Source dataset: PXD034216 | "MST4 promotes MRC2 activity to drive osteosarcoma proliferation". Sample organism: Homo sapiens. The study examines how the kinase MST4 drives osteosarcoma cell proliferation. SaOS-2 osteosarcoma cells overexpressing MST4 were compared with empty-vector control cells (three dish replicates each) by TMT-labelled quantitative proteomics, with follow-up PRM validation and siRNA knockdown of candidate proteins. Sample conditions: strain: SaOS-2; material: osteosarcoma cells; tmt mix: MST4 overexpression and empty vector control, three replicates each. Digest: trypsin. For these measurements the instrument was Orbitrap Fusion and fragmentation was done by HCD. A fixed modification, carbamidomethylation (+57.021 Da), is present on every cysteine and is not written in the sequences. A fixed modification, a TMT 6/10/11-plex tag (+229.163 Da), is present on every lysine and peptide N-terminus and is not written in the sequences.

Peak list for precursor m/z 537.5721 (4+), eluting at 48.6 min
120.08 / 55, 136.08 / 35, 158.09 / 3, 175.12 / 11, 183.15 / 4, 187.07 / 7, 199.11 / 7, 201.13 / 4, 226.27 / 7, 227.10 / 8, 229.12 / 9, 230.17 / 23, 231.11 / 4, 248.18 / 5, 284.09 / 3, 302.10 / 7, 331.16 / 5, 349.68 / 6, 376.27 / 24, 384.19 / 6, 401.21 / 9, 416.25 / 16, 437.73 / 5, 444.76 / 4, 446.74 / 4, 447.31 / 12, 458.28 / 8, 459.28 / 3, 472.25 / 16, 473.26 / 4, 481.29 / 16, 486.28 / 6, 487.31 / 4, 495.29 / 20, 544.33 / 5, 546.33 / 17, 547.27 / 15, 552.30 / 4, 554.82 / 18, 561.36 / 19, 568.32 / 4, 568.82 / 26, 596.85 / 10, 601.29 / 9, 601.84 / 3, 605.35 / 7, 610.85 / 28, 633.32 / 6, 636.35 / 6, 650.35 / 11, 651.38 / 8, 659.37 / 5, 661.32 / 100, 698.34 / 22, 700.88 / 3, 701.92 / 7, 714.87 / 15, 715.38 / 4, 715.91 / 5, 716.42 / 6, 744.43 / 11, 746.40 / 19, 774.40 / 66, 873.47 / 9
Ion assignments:
376.27  y1
447.31  y2
561.36  y3
458.28  b2
605.35  b3
546.33  b5^2
610.85  b6^2
659.37  b7^2
715.91  b8^2
744.43  b9^2
544.33  y3-NH3
601.84  b6-H2O^2
120.08  imm. F
230.17  cleaved tag
716.42  b8^2+i
ID: IDFEKEPLGVNAK
ID confidence: 99%
Formula: C90[13C]12H166N19[15N]3O27 | Backbone bonds with an ion: 10 of 12 | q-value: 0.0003 | Observed mass: 2146.259 Da